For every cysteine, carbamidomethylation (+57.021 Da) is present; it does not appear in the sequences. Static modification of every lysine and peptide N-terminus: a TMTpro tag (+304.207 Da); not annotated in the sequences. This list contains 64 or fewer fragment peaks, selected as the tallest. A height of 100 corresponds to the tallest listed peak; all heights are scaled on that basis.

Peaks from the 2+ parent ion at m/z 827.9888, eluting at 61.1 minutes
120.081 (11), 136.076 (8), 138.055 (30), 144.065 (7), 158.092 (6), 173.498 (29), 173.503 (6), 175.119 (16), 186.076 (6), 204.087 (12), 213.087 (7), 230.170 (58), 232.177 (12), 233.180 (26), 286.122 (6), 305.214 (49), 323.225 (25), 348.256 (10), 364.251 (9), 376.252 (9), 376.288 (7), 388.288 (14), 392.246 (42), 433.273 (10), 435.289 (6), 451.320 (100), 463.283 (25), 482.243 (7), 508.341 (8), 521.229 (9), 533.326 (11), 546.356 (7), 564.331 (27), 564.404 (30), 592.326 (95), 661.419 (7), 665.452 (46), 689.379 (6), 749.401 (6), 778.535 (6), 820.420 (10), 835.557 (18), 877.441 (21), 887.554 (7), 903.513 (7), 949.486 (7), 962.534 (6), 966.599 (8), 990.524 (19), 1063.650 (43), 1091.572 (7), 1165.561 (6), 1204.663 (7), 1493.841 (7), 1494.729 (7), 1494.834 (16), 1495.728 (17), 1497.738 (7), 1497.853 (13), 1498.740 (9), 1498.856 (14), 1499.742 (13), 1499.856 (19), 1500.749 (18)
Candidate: SAEPMGITLK
Estimated probability: 99%
Modified residues: only the fixed ones | Calculated mass: 1653.9621 Da | Explained intensity: 52% | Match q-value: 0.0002 | Source protein: 55 kDa erythrocyte membrane protein (Mpp1, Q6F6B2) | Location: 78-87 | Observed mass: 1653.963 Da | Residues the ladder does not order: none
Annotated peaks: 286.122 int. PMG | 305.214 intact tag | 364.251 a1 | 392.246 b1 | 435.289 a2 | 451.320 y1 | 463.283 b2 | 564.331 a3 | 564.404 y2 | 592.326 b3 | 665.452 y3 | 689.379 b4 | 778.535 y4 | 820.420 b5 | 835.557 y5 | 877.441 b6 | 962.534 a7 | 966.599 y6 | 990.524 b7 | 1063.650 y7 | 1091.572 b8 | 1204.663 b9

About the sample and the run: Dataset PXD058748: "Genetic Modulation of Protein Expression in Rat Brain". The sample comes from Rattus norvegicus. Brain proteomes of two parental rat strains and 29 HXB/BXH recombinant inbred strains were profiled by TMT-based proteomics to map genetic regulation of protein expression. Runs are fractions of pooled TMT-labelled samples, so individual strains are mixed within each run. Recorded for this sample: material: whole brain. Enzymatic digestion was performed using trypsin. The mass spectrometer used was Orbitrap Fusion, with HCD as the fragmentation method.